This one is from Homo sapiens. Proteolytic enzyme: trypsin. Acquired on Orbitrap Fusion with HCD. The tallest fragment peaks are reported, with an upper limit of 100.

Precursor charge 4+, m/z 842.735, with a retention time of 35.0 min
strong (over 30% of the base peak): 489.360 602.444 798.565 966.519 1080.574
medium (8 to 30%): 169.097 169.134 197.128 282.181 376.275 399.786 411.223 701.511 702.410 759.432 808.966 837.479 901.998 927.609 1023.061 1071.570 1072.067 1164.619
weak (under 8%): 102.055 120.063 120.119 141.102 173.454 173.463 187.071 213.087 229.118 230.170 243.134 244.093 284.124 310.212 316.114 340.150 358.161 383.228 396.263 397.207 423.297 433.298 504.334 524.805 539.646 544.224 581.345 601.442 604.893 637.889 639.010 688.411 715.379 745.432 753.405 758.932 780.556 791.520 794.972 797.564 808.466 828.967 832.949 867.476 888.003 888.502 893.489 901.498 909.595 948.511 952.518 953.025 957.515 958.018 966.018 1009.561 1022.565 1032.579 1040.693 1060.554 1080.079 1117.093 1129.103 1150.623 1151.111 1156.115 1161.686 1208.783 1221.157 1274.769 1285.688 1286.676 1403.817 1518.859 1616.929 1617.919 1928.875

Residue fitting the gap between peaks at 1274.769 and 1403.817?
A residue mass of 129.043, that of glutamate (E), matches the observed gap of 129.048.

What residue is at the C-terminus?
K, that is, lysine.

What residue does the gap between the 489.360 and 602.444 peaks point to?
Measured gap 113.084 versus residue mass 113.084: a match to leucine or isoleucine (L/I).

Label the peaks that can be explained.
y5 (798.57) | b15++ (1080.57) | y3 (602.44) | b13++ (966.52) | y2 (489.36) | y1 (376.28) | b10++ (808.97) | b9++ (759.43) | b12++ (902.00) | int. PA (169.10) | b14++ (1023.06) | y6 (927.61) | y5++ (399.79) | int. PV-CO (169.13) | int. PV (197.13) | b15-NH3++ (1072.07) | int. PALE (411.22) | b11++ (837.48) | b8++ (702.41) | b17++ (1164.62) | y4 (701.51) | int. PAL (282.18) | b15-H2O++ (1071.57) | intact tag (230.17) | b7++ (637.89) | b3 (791.52) | y9 (1208.78) | int. PVL (310.21) | int. DPA (284.12) | y6-H2O (909.60) | int. PA-CO (141.10) | int. LE (243.13) | y7 (1040.69) | b8 (1403.82) | int. DP (213.09) | int. GEE (316.11) | immonium E (102.06) | b13-H2O++ iso1 (958.02) | b19++ (1285.69) | b6++ (581.35) | int. GE (187.07) | b12-NH3++ (893.49) | b7 (1274.77) | b16++ (1129.10) | int. ELD-H2O (340.15) | int. LDPA (397.21) | b11-NH3++ (828.97) | y9++ (604.89) | b3++ (396.26) | b5++ (524.81) | b13-H2O++ (957.52) | b6 (1161.69) | b18++ (1221.16) | b10 iso1 (1617.92) | int. LD (229.12) | b10 (1616.93) | int. EN (244.09) | int. PVLL (423.30) | b17-NH3++ (1156.12) | int. ELD (358.16)

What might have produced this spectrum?
(tmt)-FGK(tmt)PC(cam)LLENVGEELDPALEPVLLK(tmt)
P(correct): 0.99